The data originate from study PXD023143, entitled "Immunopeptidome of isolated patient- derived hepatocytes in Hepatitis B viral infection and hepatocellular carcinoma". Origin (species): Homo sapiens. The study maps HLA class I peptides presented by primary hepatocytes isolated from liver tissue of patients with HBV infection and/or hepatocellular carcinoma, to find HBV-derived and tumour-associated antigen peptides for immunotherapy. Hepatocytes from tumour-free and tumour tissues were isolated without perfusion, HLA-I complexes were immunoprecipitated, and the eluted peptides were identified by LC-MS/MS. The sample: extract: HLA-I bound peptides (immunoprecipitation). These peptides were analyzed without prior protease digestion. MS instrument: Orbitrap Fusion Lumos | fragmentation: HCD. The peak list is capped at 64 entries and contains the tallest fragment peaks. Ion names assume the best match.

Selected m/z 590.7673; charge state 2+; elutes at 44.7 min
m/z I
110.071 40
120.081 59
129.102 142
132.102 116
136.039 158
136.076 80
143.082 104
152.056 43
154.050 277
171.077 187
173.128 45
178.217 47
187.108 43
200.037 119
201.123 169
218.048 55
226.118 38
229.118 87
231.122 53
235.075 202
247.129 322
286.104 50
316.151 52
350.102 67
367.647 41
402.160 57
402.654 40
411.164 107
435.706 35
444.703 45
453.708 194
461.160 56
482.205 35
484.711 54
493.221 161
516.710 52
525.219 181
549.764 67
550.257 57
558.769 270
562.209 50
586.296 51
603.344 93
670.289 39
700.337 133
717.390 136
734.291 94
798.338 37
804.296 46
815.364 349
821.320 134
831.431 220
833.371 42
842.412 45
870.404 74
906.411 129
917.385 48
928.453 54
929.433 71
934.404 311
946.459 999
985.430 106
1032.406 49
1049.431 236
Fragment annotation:
mz,ion
132.10,y1 +L
247.13,y2 +D
603.34,y5 +RSL
717.39,y6 +N
831.43,y7 +N
946.46,y8 +D
235.08,b2 +SM[+15.9949]
350.10,b3 +D
734.29,b6 +NNR
367.65,b6²⁺
821.32,b7 +S
411.16,b7²⁺
934.40,b8 +L
1049.43,b9 +D
525.22,b9²⁺
229.12,y2-H2O
928.45,y8-H2O
929.43,y8-NH3
171.08,b2-CH4SO
286.10,b3-CH4SO
670.29,b6-CH4SO
804.30,b7-NH3
402.16,b7-H2O²⁺
402.65,b7-NH3²⁺
870.40,b8-CH4SO
917.39,b8-NH3
985.43,b9-CH4SO
1032.41,b9-NH3
516.71,b9-NH3²⁺
906.41,a8
558.77,prec-CH4SO²⁺
173.13,int(SL-CO)
201.12,int(SL)
316.15,int(SLD)
Proposed peptides:
  SM[+15.9949]DNNRSLDL - secure, 98%
Modified residues: oxidation on M2
Chemical formula: C45H77N15O20S
Calculated monoisotopic mass: 1179.5190 Da
Share of listed intensity explained: 65%
Bond coverage: 8 of 9
Neutral mass: 1179.520 Da
Order taken from the database: S1-M2